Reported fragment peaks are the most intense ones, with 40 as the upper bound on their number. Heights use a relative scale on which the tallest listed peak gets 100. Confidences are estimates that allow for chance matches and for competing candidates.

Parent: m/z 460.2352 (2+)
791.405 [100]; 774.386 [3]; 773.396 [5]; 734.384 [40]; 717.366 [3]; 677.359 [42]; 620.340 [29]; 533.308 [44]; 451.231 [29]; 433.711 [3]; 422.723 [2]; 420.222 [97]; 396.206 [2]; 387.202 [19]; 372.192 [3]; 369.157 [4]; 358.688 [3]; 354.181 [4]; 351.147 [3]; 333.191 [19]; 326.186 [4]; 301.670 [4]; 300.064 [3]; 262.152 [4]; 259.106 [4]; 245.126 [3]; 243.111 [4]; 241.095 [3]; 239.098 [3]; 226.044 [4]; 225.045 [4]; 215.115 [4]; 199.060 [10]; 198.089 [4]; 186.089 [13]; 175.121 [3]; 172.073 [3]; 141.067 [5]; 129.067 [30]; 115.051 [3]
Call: GAGGGSLSASR 99%
Modifications: none
Chemical formula: C35H62N14O15
Monoisotopic mass: 918.4519 Da
Precursor mass error: +4.3 ppm
Order not shown by the fragments: G1-A2
Identified fragments:
115.05 internal-GG
129.07 b2
172.07 internal-GGG
175.12 y1
186.09 b3
215.12 a4
243.11 b4
245.13 y2-NH3
259.11 internal-GGGS
262.15 y2
301.67 y6-H2O(2+)
333.19 y3
358.69 y8-H2O(2+)
369.16 b6-H2O
387.20 y9-H2O(2+)
396.21 y9(2+)
420.22 y4
422.72 y10-H2O(2+)
451.23 p-H2O(2+)
533.31 y5
620.34 y6
677.36 y7
734.38 y8
773.40 y9-H2O
774.39 y9-NH3
791.41 y9

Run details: Origin (species): Homo sapiens. Fragmentation = HCD.